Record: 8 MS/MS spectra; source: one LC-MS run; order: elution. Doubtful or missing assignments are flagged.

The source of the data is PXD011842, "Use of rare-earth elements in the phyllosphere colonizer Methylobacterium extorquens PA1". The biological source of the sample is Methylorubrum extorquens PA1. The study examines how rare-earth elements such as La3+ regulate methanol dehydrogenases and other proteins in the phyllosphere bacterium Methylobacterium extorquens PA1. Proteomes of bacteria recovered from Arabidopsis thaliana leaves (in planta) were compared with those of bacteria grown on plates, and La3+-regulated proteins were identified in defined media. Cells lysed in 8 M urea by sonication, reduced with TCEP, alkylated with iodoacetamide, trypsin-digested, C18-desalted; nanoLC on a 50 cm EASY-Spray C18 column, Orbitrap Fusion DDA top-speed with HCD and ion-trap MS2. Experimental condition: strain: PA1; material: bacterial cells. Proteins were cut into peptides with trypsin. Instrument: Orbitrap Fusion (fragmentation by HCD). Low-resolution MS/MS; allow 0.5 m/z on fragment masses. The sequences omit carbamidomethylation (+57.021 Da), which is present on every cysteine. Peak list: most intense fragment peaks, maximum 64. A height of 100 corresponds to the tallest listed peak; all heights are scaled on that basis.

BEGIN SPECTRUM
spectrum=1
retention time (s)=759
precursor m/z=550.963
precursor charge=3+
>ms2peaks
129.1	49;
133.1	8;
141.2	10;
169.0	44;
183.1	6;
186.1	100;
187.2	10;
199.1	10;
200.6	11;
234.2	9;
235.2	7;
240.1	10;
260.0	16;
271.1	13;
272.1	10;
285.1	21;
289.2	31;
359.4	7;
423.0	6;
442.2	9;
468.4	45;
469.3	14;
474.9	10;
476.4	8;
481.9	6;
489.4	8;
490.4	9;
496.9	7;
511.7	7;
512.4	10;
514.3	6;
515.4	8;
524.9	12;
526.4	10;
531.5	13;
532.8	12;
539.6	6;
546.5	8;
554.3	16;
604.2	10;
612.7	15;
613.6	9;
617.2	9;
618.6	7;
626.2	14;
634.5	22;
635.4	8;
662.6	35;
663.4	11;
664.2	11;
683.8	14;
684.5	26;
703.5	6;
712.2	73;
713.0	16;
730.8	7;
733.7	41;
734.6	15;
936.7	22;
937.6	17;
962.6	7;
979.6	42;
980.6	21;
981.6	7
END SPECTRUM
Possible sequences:
  GQVVCKPGSVK(+43.01)PHSK 0.80
Assignments:
| m/z | ion |
|---|---|
| 129.1 | y1-H2O |
| 169.0 | b2-NH3 |
| 186.1 | b2 |
| 234.2 | y2 |
| 285.1 | b3 |
| 442.2 | y8^2+ |
| 468.4 | y4 |
| 469.3 | y4 isotope |
| 489.4 | y13^3+ |
| 490.4 | y9^2+ |
| 554.3 | y10^2+ |
| 634.5 | y11^2+ |
| 683.8 | y12^2+ |
| 733.7 | y13^2+ |
| 962.6 | y9-NH3 |
| 979.6 | y9 |
| 980.6 | y9 isotope |

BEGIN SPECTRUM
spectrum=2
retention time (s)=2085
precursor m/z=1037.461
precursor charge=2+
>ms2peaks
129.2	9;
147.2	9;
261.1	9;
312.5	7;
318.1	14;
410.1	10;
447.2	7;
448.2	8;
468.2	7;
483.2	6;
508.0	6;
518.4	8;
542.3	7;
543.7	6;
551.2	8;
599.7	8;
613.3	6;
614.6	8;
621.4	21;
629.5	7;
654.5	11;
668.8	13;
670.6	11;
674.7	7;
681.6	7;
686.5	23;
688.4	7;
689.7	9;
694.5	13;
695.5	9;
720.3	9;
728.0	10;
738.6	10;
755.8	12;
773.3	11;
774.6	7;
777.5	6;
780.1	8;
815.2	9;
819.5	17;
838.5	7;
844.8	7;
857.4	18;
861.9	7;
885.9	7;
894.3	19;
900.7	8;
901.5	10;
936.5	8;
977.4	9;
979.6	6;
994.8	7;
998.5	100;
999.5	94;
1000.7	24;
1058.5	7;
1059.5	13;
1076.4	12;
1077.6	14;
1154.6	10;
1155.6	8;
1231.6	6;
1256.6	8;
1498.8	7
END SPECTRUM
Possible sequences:
  AGEMGGGSGN(+0.98)TGVPGASPAAEGNK 0.90
Molecular formula: C82H132N26O35S
Matched intensity: 37%
Order taken from the database: A1-G5, G6-N10, G15-A16, P18-A19
Assignments:
| m/z | ion |
|---|---|
| 129.2 | b2 or y1-H2O |
| 147.2 | y1 |
| 261.1 | y2 |
| 318.1 | y3 |
| 447.2 | y4 |
| 518.4 | y5 |
| 542.3 | b7-H2O |
| 686.5 | y7 |
| 773.3 | y8 |
| 777.5 | y18-H2O^2+ |
| 815.2 | y19^2+ |
| 819.5 | b10 |
| 901.5 | y10 |
| 977.4 | b12 |
| 998.5 | y11 |
| 1058.5 | b13-H2O |
| 1059.5 | b13-NH3 |
| 1076.4 | b13 |
| 1154.6 | y13 |

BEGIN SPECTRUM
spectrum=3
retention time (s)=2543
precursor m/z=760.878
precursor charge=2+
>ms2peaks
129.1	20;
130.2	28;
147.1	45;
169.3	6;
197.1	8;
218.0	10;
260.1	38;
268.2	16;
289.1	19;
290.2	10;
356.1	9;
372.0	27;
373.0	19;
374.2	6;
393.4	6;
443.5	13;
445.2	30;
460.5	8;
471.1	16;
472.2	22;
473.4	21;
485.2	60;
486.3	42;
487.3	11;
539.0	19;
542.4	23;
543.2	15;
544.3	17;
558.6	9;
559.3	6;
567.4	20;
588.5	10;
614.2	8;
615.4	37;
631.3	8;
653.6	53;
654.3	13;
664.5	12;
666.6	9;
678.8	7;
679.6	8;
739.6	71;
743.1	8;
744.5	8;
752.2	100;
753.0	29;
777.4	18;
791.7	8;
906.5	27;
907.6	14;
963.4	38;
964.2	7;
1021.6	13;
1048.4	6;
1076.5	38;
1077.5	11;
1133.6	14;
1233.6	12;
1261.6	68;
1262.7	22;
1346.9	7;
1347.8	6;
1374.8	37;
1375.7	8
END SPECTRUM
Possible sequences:
  (+43.01)-GDRQNYEGLGQIK 0.50
Assignments:
| m/z | ion |
|---|---|
| 129.1 | y1-H2O |
| 130.2 | y1-NH3 |
| 147.1 | y1 |
| 260.1 | y2 |
| 372.0 | b3 |
| 445.2 | y4 |
| 472.2 | a4 |
| 539.0 | b9^2+ |
| 567.4 | b10^2+ |
| 614.2 | b5 |
| 615.4 | y6 |
| 631.3 | b11^2+ |
| 653.6 | y11^2+ |
| 678.8 | b12-H2O^2+ |
| 744.5 | y7 |
| 752.2 | parent-H2O^2+ |
| 777.4 | b6 |
| 906.5 | b7 |
| 963.4 | b8 |
| 1021.6 | y9 |
| 1048.4 | a9 |
| 1076.5 | b9 |
| 1077.5 | b9 isotope |
| 1133.6 | b10 |
| 1261.6 | b11 |
| 1262.7 | b11 isotope |
| 1346.9 | a12 |
| 1374.8 | b12 |
| 1375.7 | b12 isotope |

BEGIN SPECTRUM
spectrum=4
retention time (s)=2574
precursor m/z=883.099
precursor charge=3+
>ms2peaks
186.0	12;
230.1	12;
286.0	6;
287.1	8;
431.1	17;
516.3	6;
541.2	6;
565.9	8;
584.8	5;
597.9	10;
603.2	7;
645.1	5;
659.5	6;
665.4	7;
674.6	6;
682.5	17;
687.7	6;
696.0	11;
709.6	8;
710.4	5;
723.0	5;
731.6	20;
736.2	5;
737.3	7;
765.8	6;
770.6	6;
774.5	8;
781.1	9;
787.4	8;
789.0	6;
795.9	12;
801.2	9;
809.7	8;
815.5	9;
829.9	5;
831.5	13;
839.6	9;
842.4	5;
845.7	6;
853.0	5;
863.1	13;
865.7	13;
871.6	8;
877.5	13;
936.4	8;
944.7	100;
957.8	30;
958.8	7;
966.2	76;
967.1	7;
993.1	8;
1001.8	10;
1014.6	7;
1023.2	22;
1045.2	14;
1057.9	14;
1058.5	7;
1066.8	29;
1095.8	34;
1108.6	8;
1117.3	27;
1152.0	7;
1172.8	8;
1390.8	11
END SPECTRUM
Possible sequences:
  ANTQTSNPENEAPVHVQK(+43.01)LDAQGR 0.30
Assignments:
| m/z | ion |
|---|---|
| 186.0 | b2 |
| 287.1 | b3 |
| 431.1 | y4 |
| 516.3 | b5 |
| 597.9 | y10^2+ |
| 603.2 | b6 |
| 659.5 | y6 |
| 682.5 | y18^3+ |
| 696.0 | y12^2+ |
| 731.6 | y13^2+ |
| 795.9 | b15^2+ or y14^2+ |
| 845.7 | b16^2+ |
| 853.0 | y15^2+ |
| 877.5 | parent-H2O^3+ |
| 966.2 | y17^2+ |
| 1023.2 | y18^2+ |
| 1066.8 | y19^2+ |
| 1117.3 | y20^2+ |
| 1390.8 | y12 |

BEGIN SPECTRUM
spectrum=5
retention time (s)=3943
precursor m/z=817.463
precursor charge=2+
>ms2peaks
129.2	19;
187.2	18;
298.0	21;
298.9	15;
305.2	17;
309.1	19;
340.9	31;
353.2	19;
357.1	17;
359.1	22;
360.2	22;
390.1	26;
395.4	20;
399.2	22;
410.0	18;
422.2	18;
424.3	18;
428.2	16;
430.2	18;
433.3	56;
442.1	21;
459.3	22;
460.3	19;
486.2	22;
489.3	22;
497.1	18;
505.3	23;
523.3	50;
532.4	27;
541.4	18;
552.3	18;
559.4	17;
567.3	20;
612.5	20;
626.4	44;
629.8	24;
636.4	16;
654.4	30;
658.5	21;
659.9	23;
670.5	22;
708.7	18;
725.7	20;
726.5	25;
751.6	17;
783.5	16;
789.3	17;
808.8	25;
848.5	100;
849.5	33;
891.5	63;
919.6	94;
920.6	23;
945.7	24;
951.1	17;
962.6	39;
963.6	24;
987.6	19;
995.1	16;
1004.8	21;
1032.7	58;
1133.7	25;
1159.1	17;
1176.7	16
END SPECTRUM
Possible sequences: no peptide assigned

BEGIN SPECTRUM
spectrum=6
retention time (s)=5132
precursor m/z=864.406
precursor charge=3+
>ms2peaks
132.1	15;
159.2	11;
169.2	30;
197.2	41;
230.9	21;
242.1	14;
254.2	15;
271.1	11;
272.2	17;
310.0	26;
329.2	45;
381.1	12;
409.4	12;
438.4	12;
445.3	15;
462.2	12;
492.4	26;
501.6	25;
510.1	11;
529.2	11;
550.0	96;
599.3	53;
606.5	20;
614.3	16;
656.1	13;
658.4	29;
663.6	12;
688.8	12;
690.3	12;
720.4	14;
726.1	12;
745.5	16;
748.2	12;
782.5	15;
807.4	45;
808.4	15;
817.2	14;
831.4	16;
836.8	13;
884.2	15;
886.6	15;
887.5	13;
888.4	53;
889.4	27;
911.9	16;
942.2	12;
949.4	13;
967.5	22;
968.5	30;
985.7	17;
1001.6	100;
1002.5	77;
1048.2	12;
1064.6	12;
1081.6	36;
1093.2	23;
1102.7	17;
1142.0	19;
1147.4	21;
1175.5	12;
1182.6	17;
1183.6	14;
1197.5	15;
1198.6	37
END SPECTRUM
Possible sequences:
  (+43.01)-AWHETYGLPVLVTNCSNNYGPR 0.60
Assignments:
| m/z | ion |
|---|---|
| 159.2 | Imm-W |
| 254.2 | y2-H2O |
| 272.2 | y2 |
| 329.2 | y3 |
| 438.4 | b3 |
| 492.4 | y4 |
| 501.6 | b8^2+ |
| 550.0 | b9^2+ |
| 599.3 | b10^2+ |
| 606.5 | y5 |
| 656.1 | b11^2+ |
| 720.4 | y6 |
| 807.4 | y7 |
| 808.4 | y7 isotope |
| 831.4 | b6 |
| 884.2 | b15-H2O^2+ |
| 888.4 | b7 |
| 889.4 | b7 isotope |
| 949.4 | y8-H2O |
| 967.5 | y8 |
| 1001.6 | b8 |
| 1002.5 | b8 isotope |
| 1081.6 | y9 |
| 1182.6 | y10 |
| 1183.6 | y10 isotope |
| 1197.5 | b10 |

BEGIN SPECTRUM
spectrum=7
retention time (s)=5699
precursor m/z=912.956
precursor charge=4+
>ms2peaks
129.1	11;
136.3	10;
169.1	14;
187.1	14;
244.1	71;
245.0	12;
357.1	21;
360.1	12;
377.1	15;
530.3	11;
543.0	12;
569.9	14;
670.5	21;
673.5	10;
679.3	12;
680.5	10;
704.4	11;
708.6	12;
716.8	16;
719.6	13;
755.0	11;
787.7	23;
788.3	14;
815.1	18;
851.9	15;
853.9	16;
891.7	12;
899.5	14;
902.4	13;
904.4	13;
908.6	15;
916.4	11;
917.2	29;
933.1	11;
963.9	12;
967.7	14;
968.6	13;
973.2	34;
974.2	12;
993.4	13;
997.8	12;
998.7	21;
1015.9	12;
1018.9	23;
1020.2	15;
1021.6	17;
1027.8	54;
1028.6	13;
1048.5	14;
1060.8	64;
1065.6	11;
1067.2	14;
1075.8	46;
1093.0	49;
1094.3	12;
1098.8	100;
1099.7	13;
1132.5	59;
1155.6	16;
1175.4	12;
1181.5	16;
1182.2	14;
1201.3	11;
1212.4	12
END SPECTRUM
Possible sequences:
  (+27.99)-SAGLNVSSSAREDFAALLEESFLQHEITEGSVVK 0.40
Assignments:
| m/z | ion |
|---|---|
| 129.1 | y1-H2O |
| 169.1 | b2-H2O |
| 187.1 | b2 |
| 244.1 | b3 |
| 357.1 | b4 |
| 670.5 | y12^2+ |
| 719.6 | y7 |
| 902.4 | b10 |
| 908.6 | parent-H2O^4+ |
| 973.2 | y17^2+ |
| 1098.8 | y10 |
| 1099.7 | y10 isotope |
| 1155.6 | b22^2+ |
| 1212.4 | b23^2+ |

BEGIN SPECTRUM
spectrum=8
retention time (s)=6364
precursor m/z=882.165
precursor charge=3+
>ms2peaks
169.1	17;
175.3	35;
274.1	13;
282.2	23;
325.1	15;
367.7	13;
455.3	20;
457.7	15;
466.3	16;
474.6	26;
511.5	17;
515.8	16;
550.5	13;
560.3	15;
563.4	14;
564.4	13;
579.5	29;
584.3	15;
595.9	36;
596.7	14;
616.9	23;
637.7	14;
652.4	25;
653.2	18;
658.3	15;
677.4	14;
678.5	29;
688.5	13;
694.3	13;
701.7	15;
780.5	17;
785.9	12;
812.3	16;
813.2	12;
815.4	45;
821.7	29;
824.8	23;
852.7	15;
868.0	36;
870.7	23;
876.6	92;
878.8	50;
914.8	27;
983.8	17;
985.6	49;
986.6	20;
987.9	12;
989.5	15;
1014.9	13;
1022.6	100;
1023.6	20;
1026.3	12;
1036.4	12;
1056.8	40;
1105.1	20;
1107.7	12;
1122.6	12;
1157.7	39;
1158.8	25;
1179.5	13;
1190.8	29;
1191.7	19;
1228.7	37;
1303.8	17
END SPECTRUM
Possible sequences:
  (+43.01)-MVGPDRIPIPALLATAAVHNYLIR 0.60
Assignments:
| m/z | ion |
|---|---|
| 175.3 | y1 |
| 274.1 | b2 |
| 455.3 | b8^2+ |
| 579.5 | y10^2+ or y16^3+ |
| 595.9 | b11^2+ |
| 652.4 | b12^2+ |
| 678.5 | y5 |
| 701.7 | y19^3+ |
| 812.3 | y15^2+ |
| 815.4 | y6 |
| 821.7 | b16-H2O^2+ |
| 876.6 | parent-H2O^3+ |
| 914.8 | y7 |
| 985.6 | y8 |
| 986.6 | y8 isotope |
| 1022.6 | b9 |
| 1023.6 | b9 isotope |
| 1056.8 | y9 |
| 1122.6 | b21^2+ |
| 1157.7 | y10 |
| 1158.8 | y10 isotope |
| 1179.5 | b22^2+ |
| 1190.8 | b11 |
| 1191.7 | b11 isotope |
| 1228.7 | y11 |
| 1303.8 | b12 |